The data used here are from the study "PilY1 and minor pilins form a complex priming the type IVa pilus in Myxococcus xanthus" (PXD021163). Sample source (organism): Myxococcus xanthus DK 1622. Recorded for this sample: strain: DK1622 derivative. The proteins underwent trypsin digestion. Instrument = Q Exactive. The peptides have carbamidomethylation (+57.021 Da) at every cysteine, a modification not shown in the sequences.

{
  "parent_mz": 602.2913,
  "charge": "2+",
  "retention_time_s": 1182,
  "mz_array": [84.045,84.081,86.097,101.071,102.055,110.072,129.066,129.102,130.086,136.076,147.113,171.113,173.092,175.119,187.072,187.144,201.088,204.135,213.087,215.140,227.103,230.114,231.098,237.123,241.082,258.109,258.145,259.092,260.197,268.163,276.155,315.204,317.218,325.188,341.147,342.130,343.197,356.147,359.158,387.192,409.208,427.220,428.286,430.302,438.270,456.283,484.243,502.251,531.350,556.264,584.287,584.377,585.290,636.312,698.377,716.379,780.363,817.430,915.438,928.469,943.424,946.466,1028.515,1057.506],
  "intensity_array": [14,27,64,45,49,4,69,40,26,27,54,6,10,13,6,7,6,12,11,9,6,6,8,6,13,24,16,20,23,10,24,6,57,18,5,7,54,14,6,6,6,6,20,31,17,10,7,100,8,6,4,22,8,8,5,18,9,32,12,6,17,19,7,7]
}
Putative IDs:
- GAEETLTPEEK | 99%
Modified residues: none
Matched intensity: 63%
Cleavages seen: 7 of 10
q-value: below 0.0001
Protein match: Peptidase, S9B (Dipeptidyl peptidase IV) subfamily (MXAN_6038, Q1CZK0)
Location: 99-109
Taxon: Myxococcus xanthus
Observed mass: 1202.568 Da
Residues the ladder does not order: G1-A2, L6-T7, P8-E9
Matched peaks: 147.113 (y1+), 276.155 (y2+), 502.251 (y4+), 716.379 (y6+), 817.430 (y7+), 946.466 (y8+), 129.066 (b2+), 258.109 (b3+), 129.102 (y1-H2O+), 130.086 (y1-NH3+), 258.145 (y2-H2O+), 484.243 (y4-H2O+), 585.290 (y5-H2O+), 698.377 (y6-H2O+), 928.469 (y8-H2O+), 1057.506 (y9-H2O+), 101.071 (a2+), 230.114 (a3+), 173.092 (int. AE-CO), 187.144 (int. TL-CO), 201.088 (int. AE), 213.087 (int. ET-H2O), 215.140 (int. TL), 227.103 (int. PE), 231.098 (int. ET), 241.082 (int. EE-H2O), 259.092 (int. EE), 356.147 (int. PEE), 84.045 (imm E-H2O), 84.081 (imm K-NH3), 86.097 (imm L/I), 102.055 (imm E)